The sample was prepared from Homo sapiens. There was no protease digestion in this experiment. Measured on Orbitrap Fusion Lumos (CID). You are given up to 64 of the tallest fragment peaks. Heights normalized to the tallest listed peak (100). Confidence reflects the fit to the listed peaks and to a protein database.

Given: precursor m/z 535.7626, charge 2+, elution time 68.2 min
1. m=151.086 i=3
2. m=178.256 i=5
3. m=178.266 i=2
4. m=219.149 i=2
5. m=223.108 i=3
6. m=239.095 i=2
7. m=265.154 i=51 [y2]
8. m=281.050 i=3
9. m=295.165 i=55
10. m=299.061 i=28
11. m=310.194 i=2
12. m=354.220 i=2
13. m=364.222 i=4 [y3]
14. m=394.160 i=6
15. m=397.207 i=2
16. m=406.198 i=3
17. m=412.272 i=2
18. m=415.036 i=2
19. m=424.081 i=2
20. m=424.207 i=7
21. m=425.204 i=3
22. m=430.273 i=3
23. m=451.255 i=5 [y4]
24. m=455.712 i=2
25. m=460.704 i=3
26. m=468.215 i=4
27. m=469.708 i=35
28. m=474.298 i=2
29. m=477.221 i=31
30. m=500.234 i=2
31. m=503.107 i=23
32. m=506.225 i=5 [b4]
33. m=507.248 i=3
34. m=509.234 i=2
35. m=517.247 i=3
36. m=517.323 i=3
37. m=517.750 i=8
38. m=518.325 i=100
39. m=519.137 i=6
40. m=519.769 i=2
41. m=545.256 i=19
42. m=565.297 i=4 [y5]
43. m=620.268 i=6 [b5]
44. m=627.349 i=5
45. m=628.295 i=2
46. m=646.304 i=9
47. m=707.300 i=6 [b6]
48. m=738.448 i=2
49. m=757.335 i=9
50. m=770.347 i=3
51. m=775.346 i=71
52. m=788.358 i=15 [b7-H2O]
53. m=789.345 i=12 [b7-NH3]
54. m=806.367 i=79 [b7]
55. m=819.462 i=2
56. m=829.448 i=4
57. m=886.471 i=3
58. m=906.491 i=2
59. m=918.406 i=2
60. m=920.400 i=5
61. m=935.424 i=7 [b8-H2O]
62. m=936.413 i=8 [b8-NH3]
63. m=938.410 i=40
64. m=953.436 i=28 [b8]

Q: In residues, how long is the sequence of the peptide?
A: It contains 9 residues.

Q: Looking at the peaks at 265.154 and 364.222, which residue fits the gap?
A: The distance between the peaks is 99.068, which fits the residue mass of valine (V), 99.068.

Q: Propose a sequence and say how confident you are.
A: ETFQNSVFV
ID confidence: firm, 99%
Likely co-fragmented peptide: QTSDITEYL (2+), giving y2 295.165, y3 424.207, b5 545.256, b6 646.304, b7 775.346, b8 938.410